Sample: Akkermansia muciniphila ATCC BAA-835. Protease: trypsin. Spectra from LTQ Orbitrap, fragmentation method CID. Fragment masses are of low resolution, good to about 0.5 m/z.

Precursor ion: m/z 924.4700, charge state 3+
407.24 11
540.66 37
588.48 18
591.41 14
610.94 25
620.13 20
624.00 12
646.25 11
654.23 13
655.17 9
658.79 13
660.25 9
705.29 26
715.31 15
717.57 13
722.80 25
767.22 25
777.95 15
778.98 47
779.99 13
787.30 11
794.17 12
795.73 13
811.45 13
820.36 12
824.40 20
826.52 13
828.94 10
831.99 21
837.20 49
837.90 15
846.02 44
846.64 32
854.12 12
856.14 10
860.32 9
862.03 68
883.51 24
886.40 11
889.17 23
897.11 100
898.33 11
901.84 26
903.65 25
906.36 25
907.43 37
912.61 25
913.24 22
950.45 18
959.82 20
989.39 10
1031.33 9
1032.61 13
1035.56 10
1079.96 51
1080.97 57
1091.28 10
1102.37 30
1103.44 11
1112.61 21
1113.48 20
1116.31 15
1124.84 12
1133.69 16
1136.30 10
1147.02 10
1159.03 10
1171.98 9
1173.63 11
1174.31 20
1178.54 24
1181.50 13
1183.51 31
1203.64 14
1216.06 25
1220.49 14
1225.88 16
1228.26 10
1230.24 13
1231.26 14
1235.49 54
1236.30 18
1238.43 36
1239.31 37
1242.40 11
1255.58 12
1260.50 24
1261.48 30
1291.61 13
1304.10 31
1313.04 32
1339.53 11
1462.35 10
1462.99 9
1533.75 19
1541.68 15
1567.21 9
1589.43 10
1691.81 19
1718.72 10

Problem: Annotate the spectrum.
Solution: y3 +LM(ox)K at 407.24 | y5 +NV at 620.13 | y9++ at 540.66 | y10 +T at 1181.50 | y10++ at 591.41 | y11 +G at 1238.43 | b6 at 705.29 | b11 at 1220.49 | b11++ at 610.94 | b14 +LEA at 1533.75 | b15++ +G at 795.73 | b16 +T at 1691.81 | b16++ at 846.02 | b21++ at 1133.69 | b24++ +VLM(ox) at 1313.04 | b24-H2O++ at 1304.10 | y20+++ or b13-H2O++ at 722.80 | y6 or b14++ at 767.22 | y22++ or b22++ at 1183.51 | b23++ or y23-H2O++ at 1239.31

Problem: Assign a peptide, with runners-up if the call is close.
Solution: IYESIVKGDNTLEAGTPESFNVLM(ox)K, near certain

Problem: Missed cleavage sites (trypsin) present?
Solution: 1, namely after K7.

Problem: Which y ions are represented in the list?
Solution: y3, y5, y9, y10 and y11.